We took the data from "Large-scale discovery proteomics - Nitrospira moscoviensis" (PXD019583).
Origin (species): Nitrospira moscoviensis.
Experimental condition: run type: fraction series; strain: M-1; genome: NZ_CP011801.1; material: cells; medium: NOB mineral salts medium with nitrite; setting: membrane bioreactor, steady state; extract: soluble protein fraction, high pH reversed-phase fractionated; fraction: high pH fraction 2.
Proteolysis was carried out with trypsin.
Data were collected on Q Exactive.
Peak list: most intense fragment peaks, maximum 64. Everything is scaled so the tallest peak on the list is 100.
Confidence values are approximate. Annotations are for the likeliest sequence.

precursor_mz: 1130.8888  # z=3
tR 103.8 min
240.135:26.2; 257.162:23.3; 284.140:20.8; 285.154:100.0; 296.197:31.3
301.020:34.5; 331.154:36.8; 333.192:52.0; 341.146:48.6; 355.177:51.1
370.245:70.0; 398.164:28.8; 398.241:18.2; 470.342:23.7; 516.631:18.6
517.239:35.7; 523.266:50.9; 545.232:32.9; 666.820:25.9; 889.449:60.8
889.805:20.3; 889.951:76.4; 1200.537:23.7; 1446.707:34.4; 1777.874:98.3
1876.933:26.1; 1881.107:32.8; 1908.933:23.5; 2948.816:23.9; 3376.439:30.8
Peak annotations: b4 = 285.15, y14 = 1777.87, y14++ isotope = 889.95, a5 = 370.25, y14++ = 889.45, y2 = 333.19, internal PWA = 355.18, internal PNE = 341.15, internal PNEGF = 545.23, internal PNEG = 398.16, y15 = 1908.93, a4 = 257.16, b5 = 398.24
Putative peptide: GGIGLPNEGFPWASVMPPWEQHLTVDEIWK
P(correct): 60%
Also possible: none found
Precursor neutral mass: 3389.645 Da